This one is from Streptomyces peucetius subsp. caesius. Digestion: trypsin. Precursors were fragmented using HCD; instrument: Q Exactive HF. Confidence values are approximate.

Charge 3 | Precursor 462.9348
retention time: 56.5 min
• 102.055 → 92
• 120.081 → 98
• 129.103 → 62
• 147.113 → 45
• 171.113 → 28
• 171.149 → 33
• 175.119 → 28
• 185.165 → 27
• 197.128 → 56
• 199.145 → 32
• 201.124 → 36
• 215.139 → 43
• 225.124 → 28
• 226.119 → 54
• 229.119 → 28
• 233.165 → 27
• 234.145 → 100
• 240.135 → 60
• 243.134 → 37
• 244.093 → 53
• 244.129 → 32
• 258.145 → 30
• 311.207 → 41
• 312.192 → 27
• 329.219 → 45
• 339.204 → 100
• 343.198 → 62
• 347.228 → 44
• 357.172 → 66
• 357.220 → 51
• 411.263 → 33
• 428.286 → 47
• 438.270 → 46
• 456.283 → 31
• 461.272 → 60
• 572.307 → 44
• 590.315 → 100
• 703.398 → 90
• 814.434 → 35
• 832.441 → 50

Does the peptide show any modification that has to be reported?
No modifications to list.

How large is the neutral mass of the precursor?
Neutral mass: 1385.783 Da; formula: (m/z − 1.00728) × 3.

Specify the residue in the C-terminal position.
Lysine, i.e. K.

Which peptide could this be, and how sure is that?
1. LGSVVVEIENLSK (confident, 99%)

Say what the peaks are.
mz,ion
147.113,y1 +K
234.145,y2 +S
347.228,y3 +L
461.272,y4 +N
590.315,y5 +E
703.398,y6 +I
832.441,y7 +E
171.113,b2 +LG
258.145,b3 +S
456.283,b5 +VV
129.103,y1-H2O
329.219,y3-H2O
572.307,y5-H2O
343.198,y6-H2O++
814.434,y7-H2O
240.135,b3-H2O
339.204,b4-H2O
438.270,b5-H2O
428.286,a5
171.149,int. VV-CO
199.145,int. VV
201.124,int. LS
215.139,int. EI-CO
225.124,int. EI-H2O
226.119,int. GSV-H2O
229.119,int. VE
243.134,int. EI
244.093,int. EN
244.129,int. GSV
102.055,immonium E

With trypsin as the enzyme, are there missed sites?
The peptide contains none.